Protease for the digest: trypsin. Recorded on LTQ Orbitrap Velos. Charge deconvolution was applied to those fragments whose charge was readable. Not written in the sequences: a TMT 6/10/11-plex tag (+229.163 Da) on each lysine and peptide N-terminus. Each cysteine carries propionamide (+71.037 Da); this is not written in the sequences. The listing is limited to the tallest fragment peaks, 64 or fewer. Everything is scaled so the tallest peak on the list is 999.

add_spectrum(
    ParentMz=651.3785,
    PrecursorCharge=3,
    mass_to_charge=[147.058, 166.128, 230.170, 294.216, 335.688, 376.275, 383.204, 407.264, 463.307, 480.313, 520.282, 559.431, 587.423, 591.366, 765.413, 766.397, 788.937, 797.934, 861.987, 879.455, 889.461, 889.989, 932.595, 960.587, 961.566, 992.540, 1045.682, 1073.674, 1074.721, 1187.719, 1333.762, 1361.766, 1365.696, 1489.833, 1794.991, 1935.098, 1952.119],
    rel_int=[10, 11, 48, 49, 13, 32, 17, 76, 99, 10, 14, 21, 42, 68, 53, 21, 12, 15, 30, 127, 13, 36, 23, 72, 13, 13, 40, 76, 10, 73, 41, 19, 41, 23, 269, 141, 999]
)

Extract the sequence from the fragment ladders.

Precursor (3+) at m/z 651.3785: neutral mass 1951.114 Da.

y series | from C-terminus | start H2O + H+ (19.018):
y1 376.275: +357.257 = K(+229.16)
y2 463.307: +87.032 = S
y3 591.366: +128.059 = Q
y4 765.413: +174.047 = C(+71.04)
y5 879.455: +114.042 = N
y6 992.540: +113.085 = L/I
y(n) 1365.696: +373.156 = an open gap
From the last y ion up to MH+: 586.42 = K(+229.16) with the terminal +229.16

b-ion series, N-terminus onward, starting at 1.007 (a proton):
b1 587.423: +586.416 = K(+229.16) with the terminal +229.16
b(n) 960.587: +373.164 = an open gap
b(n) 1073.674: +113.087 = L/I
b(n) 1187.719: +114.045 = N
b(n) 1361.766: +174.047 = C(+71.04)
b(n) 1489.833: +128.067 = Q
Delta mass, final b ion to full peptide (MH+ minus water): 444.28 = a gap that fits K(+229.16) + S (order open)

These steps get as far as K(373.164 Da)LNCQSK, leaving the gaps open. Any L could be I.

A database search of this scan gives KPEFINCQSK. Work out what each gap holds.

PEF weighs 373.164, for the gap of 373.164.
Calculated mass 1951.117 Da; observed 1951.114 Da.

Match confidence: 99%
Ion assignments:
1952.119: parent
879.455: y5
463.307: y2
1073.674: b5
407.264: b3++
1187.719: b6
960.587: b4
591.366: y3
765.413: y4
294.216: b1++
230.170: cleaved tag
587.423: b1
1333.762: a7
1365.696: y9
1045.682: a5
376.275: y1
1489.833: b8
932.595: a4
559.431: a1
1361.766: b7
383.204: y4++
992.540: y6
788.937: b9++